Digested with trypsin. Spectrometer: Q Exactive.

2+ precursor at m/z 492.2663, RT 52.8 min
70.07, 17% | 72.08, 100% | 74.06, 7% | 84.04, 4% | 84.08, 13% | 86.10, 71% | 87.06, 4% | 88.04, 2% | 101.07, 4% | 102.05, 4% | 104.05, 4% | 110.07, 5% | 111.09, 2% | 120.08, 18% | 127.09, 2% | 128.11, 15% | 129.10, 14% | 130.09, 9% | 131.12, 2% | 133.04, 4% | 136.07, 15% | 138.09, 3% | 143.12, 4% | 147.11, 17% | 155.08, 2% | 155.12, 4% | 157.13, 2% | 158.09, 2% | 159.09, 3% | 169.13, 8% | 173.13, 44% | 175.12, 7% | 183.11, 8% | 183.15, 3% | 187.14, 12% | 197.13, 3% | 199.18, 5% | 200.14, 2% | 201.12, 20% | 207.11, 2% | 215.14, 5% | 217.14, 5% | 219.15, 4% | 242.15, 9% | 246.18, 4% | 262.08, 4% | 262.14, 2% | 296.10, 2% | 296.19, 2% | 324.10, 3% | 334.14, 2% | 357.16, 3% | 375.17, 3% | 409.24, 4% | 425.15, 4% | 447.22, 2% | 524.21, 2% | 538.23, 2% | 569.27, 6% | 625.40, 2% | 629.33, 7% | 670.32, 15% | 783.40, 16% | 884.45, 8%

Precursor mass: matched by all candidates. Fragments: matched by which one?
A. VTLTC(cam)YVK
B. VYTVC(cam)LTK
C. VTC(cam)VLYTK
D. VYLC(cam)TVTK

A.

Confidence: confident, 99%
Explained peaks: imm V 72.08, imm T 74.06, imm K-NH3 84.08, imm L/I 86.10, y1-H2O 129.10, y1-NH3 130.09, imm C(cam) 133.04, imm Y 136.07, y1 147.11, a2 173.13, b2-H2O 183.11, int. TL-CO 187.14, int. TL-H2O 197.13, b2 201.12, int. TL 215.14, y2 246.18, int. TC(cam) 262.08, int. C(cam)Y-CO 296.10, b3-H2O 296.19, int. C(cam)Y 324.10, int. LTC(cam)-H2O 357.16, int. LTC(cam) 375.17, y3 409.24, int. TC(cam)Y 425.15, int. TC(cam)YV 524.21, int. LTC(cam)Y 538.23, y4 569.27, y5 670.32, y6 783.40, y7 884.45